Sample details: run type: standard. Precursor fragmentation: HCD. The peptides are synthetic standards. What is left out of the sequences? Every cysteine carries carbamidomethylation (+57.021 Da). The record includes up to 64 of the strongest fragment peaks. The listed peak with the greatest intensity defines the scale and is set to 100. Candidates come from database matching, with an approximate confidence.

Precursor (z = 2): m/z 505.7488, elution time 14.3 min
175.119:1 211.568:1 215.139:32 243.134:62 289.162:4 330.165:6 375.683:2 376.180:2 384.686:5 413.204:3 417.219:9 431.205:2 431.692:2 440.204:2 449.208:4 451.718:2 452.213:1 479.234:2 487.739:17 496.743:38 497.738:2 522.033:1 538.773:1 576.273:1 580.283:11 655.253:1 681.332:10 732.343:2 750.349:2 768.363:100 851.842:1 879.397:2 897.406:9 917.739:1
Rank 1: LESTYQNR - 99%
Modifications: none | Molecular formula: C42H67N13O16 | Theoretical neutral mass: 1009.4829 Da | Intensity explained: 88% | Residues whose order the peaks leave open: none
Assigned peaks: 768.363: y6 | 243.134: b2 | 496.743: prec-H2O²⁺ | 215.139: a2 | 580.283: y4 | 681.332: y5 | 897.406: y7 | 417.219: y3 | 330.165: b3 | 384.686: y6²⁺ | 449.208: y7²⁺ | 289.162: y2 | 413.204: b4-H2O | 375.683: y6-H2O²⁺ | 750.349: y6-H2O | 440.204: y7-H2O²⁺ | 879.397: y7-H2O | 175.119: y1